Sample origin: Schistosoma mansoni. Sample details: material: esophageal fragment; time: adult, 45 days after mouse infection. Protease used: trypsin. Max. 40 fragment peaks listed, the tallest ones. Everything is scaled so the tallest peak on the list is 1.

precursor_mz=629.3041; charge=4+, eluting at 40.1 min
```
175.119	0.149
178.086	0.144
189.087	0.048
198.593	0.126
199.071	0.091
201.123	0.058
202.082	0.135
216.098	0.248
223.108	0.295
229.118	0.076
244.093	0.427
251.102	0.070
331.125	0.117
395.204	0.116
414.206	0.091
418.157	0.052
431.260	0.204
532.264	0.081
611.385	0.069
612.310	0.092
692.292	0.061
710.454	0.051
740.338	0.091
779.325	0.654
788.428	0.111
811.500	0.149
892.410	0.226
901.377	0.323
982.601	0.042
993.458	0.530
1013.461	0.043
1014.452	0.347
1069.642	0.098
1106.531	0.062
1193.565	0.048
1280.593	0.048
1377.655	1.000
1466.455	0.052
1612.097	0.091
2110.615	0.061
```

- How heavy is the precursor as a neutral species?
  2513.187 Da, calculated as (m/z − 1.00728) × 4.

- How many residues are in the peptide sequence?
  Length: 22 residues.

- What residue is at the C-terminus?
  R, arginine.

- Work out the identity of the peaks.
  [(1377.655, "y12"), (779.325, "y6"), (993.458, "y8"), (244.093, "int(NE)"), (223.108, "a2"), (216.098, "int(NE-CO)"), (892.410, "y7"), (175.119, "y1"), (202.082, "int(SN)"), (331.125, "int(SNE)"), (395.204, "y3"), (612.310, "y16^3"), (532.264, "y4"), (229.118, "int(EV)"), (251.102, "b2"), (1106.531, "y9"), (692.292, "y5"), (201.123, "int(LS)"), (418.157, "int(SSNE)"), (1193.565, "y10"), (1280.593, "y11")]

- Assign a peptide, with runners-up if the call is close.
  1) YSSNEVELSKPSSITISC(cam)HGYR | confident, 99%